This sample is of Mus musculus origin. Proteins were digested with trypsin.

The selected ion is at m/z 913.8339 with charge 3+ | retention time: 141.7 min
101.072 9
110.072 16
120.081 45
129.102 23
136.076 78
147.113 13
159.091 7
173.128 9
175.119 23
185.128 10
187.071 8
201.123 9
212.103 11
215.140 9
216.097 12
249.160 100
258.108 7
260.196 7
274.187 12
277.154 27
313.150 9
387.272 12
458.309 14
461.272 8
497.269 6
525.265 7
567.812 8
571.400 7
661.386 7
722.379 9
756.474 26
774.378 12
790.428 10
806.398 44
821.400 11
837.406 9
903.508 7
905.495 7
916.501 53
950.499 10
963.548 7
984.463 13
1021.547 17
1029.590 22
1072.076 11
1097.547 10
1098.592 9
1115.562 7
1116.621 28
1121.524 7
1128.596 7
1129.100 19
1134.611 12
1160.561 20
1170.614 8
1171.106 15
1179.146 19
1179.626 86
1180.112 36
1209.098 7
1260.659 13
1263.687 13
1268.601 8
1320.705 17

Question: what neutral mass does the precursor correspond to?
Applying (m/z − 1.00728) × 3 yields 2738.480 Da.

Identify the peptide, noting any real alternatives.
IAPNTPQLADLIATGFSIC[+57.0215]GQIAIVR (prob. 99%)

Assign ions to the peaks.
[(101.072, "imm. Q"), (120.081, "imm. F"), (175.119, "y1"), (185.128, "b2"), (274.187, "y2"), (313.150, "int. PNT"), (387.272, "y3"), (458.309, "y4"), (497.269, "b5"), (525.265, "int. PQLAD"), (571.400, "y5"), (722.379, "b7"), (756.474, "y7"), (916.501, "y8"), (1029.590, "y9"), (1116.621, "y10"), (1134.611, "b11"), (1263.687, "y11"), (1320.705, "y12")]

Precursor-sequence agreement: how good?
+0.3 ppm, based on a calculated m/z of 913.8336.

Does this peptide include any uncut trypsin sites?
Missed cleavages: none.

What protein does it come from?
BOS complex subunit NOMO1 (Nomo1, Q6GQT9), residues 385 to 410.